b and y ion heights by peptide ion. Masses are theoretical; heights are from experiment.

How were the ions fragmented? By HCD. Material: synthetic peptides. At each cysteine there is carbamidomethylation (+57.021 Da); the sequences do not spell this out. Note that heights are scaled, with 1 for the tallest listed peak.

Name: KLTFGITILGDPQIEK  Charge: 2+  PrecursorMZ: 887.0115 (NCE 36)
147.113=0.05 y1|242.186=0.06 b2|276.155=0.12 y2|389.239=0.17 y3|
614.351=1.00 y5|660.408=0.04 b6|786.399=0.06 y7|874.540=0.07 b8|
899.483=0.12 y8|987.624=0.06 b9|1113.615=0.14 y10|1159.672=0.19 b11|
1283.721=0.05 y12

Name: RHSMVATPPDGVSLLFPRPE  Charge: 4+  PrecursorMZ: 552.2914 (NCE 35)
191.103=0.02 b3²⁺|245.113=0.14 y2|249.637=0.06 y4²⁺|256.624=0.05 b4²⁺|
294.167=0.03 b2|306.158=0.10 b5²⁺|323.171=0.06 y5²⁺|341.676=0.09 b6²⁺|
381.199=0.06 b3|383.854=0.01 b11³⁺|392.200=0.10 b7²⁺|440.727=0.05 b8²⁺|
489.253=0.01 b9²⁺|498.267=1.00 y4|512.240=0.19 b4|546.766=0.04 b10²⁺|
575.277=0.14 b11²⁺|611.308=0.18 b5|624.811=0.06 b12²⁺|645.336=0.79 y5|
663.856=0.01 y12²⁺|668.327=0.05 b13²⁺|682.345=0.25 b6|712.383=0.11 y13²⁺|
724.869=0.01 b14²⁺|758.420=0.48 y6|783.393=0.64 b7|871.504=0.09 y7|
958.536=0.17 y8|1092.526=0.03 b10|1114.625=0.02 y10|1149.547=0.07 b11|
1229.652=0.01 y11|1248.615=0.01 b12|1326.705=0.01 y12|1335.647=0.01 b13

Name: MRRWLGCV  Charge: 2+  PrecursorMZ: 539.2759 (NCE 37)
118.086=0.49 y1|278.117=1.00 y2|288.149=0.20 b2|315.668=0.17 b4²⁺|
335.138=0.19 y3|372.210=0.36 b5²⁺|400.721=0.49 b6²⁺|448.222=0.06 y4|
473.756=0.10 y7²⁺|790.403=0.39 y6|800.435=0.16 b6

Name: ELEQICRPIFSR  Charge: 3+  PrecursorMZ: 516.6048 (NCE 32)
175.119=0.13 y1|243.134=0.07 b2|262.151=0.02 y2|310.182=0.03 y5²⁺|
388.232=0.22 y6²⁺|409.219=0.07 y3|468.248=0.86 y7²⁺|522.303=0.03 y4|
524.790=0.76 y8²⁺|570.298=0.01 b9²⁺|588.819=0.75 y9²⁺|619.356=0.19 y5|
653.340=1.00 y10²⁺|709.882=0.10 y11²⁺|1026.504=0.01 b8

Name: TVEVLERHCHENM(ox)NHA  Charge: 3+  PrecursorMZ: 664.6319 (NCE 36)
201.123=1.00 b2|227.114=0.47 y2|330.166=0.27 b3|341.157=0.11 y3|
429.234=0.07 b4|602.235=0.06 y5|631.309=0.05 b10²⁺|695.830=0.05 b11²⁺|
731.278=0.05 y6|752.852=0.04 b12²⁺|782.331=0.24 y12²⁺|827.462=0.05 b7|
831.865=0.08 y13²⁺|868.337=0.04 y7|896.386=0.22 y14²⁺

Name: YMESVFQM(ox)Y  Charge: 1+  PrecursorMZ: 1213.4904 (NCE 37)
182.081=0.19 y1|295.111=1.00 b2|329.117=0.69 y2|424.154=0.36 b3|
457.175=0.08 y3|511.186=0.18 b4|604.244=0.03 y4|610.254=0.03 b5